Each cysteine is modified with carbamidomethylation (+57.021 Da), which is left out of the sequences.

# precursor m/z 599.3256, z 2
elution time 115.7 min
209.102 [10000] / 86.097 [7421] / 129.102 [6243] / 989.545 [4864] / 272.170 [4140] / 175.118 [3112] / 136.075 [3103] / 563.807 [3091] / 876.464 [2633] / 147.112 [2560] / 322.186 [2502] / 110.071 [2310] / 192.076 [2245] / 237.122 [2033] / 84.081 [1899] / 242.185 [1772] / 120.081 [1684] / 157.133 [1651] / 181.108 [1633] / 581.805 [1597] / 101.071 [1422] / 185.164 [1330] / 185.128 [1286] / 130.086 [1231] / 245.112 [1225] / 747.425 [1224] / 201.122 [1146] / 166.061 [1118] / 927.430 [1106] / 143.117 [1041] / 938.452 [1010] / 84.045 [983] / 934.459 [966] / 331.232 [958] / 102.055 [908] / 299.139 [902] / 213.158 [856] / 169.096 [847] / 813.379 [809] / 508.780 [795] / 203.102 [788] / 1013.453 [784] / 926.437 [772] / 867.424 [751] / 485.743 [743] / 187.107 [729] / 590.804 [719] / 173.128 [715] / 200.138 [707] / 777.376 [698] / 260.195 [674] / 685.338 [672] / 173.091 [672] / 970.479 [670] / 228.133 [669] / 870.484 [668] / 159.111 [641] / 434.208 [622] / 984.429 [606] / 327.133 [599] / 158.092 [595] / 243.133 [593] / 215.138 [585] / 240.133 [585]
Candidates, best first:
- AHLESSLEALK	very strong, 99%
Mods: none
Error: -2.9 ppm
Share of listed intensity explained: 60%
Measured neutral mass: 1196.637 Da
Residues whose order the peaks leave open: S5-E8
Annotated peaks:
84.045: imm(E-H2O)
84.081: imm(K-NH3)
86.097: imm(L/I)
102.055: imm(E)
110.071: imm(H)
129.102: y_1-H2O
130.086: y_1-NH3
147.112: y_1
157.133: internal AL-CO
173.128: internal SL-CO
181.108: a_2
185.128: internal AL
201.122: internal SL
209.102: b_2
215.138: internal LE-CO
242.185: y_2-H2O
243.133: internal LE
260.195: y_2
322.186: b_3
331.232: y_3
434.208: b_8++
563.807: y_10++
590.804: precursor-NH3++
747.425: y_7
867.424: b_8
876.464: y_8
938.452: b_9
989.545: y_9

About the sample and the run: Digest: trypsin. MS2 spectra: HCD, acquired on Q Exactive.